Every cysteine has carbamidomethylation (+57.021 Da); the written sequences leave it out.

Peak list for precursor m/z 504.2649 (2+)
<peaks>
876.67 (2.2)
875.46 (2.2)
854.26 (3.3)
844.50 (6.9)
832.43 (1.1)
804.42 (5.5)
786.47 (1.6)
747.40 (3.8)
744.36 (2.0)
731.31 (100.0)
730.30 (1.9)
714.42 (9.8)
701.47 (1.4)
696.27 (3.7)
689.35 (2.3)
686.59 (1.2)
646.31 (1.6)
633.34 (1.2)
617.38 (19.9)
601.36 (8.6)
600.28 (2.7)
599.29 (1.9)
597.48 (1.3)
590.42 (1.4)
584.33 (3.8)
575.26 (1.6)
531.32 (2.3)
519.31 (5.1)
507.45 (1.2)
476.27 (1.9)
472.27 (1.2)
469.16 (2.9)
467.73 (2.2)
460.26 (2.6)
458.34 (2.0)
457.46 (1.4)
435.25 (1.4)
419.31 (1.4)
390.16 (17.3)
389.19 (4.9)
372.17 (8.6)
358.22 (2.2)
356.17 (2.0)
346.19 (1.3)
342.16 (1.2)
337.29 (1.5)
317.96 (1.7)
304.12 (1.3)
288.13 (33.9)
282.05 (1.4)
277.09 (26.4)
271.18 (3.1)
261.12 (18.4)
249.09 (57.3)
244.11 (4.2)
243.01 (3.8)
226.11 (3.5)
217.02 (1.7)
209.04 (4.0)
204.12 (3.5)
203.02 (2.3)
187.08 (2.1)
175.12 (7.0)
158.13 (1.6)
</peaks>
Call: YLNQVENK [0.99]
Mods: none; Molecular formula: C44H70N12O15; Calculated mass: 1006.5084 Da; Bond coverage: 5 of 7; Observed mass: 1006.515 Da; Order taken from the database: Y1-L2, N7-K8
Fragment ions:
244.11: y2-NH3
249.09: a2
261.12: y2
277.09: b2
372.17: y3-H2O
390.16: y3
519.31: b4
601.36: b5-NH3
617.38: y5
714.42: y6-NH3
731.31: y6
747.40: b6

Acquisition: Sample organism: Leishmania donovani. Proteins were subjected to digestion with trypsin. Instrument: LTQ Orbitrap Velos. The fragment scans are low resolution (about ±0.5 m/z).